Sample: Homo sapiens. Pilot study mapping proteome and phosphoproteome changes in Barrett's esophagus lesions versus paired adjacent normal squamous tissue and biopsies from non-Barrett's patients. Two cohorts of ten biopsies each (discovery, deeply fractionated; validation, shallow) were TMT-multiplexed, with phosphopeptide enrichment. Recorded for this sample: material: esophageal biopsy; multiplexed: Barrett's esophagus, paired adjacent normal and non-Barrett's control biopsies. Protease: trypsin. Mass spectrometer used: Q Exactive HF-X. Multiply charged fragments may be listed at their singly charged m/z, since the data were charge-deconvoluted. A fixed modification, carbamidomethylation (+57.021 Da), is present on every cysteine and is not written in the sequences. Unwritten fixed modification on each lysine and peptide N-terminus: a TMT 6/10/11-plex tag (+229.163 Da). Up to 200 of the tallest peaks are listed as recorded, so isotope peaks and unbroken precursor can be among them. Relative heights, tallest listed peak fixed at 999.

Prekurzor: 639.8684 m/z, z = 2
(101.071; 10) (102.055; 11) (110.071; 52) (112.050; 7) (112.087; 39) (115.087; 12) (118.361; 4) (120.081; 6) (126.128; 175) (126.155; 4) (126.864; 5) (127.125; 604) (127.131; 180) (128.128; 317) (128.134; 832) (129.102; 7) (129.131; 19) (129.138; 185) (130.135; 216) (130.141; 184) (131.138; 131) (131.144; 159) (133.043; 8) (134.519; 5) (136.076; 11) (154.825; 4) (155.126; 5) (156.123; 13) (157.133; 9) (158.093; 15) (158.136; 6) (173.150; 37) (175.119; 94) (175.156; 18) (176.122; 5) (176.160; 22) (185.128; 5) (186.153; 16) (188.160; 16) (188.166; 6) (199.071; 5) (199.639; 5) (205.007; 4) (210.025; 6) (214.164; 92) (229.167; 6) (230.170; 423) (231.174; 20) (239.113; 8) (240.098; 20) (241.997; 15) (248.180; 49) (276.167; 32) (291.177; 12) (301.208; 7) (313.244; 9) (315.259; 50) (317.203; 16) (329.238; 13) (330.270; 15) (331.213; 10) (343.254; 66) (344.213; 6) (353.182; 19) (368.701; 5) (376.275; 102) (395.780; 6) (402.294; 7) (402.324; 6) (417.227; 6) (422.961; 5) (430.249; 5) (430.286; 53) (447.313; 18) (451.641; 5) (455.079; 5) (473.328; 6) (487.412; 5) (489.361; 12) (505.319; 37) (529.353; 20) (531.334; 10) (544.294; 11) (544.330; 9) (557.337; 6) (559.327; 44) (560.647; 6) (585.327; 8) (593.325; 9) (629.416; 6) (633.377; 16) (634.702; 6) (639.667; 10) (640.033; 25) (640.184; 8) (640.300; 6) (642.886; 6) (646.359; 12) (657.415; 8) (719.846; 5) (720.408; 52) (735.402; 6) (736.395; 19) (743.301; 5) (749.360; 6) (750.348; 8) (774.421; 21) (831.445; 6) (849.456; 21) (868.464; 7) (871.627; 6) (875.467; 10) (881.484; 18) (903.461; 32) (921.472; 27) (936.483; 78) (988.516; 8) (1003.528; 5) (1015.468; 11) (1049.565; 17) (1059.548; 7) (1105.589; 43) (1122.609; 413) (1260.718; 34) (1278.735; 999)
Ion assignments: 376.275 is y(1) +K, 505.319 is y(2) +E, 633.377 is y(3) +Q, 720.408 is y(4) +S, 849.456 is y(5) +E, 936.483 is y(6) +S, 343.254 is b(1) +L, 430.286 is b(2) +S, 559.327 is b(3) +E, 646.359 is b(4) +S, 774.421 is b(5) +Q, 903.461 is b(6) +E, 831.445 is y(5)-H2O, 315.259 is a(1), 402.294 is a(2), 531.334 is a(3), 875.467 is a(6), 1278.735 is prec, 101.071 is imm(Q), 102.055 is imm(E), 230.170 is intact tag, 126.128 is reporter, 127.125 is reporter, 127.131 is reporter, 128.128 is reporter, 128.134 is reporter, 129.131 is reporter, 129.138 is reporter, 130.135 is reporter, 130.141 is reporter, 131.138 is reporter, 131.144 is reporter, 231.174 is intact tag isotope
Best hit: LSESQEK (very likely); alternatively ISESQEK (long shot)
Modifications: only the fixed ones
Molecular formula: C49[13C]8H97N11[15N]2O19
Calculated mass: 1277.7233 Da
Mass error: -0.8 ppm
Matched intensity: 75%
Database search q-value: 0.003
Residues the ladder does not order: none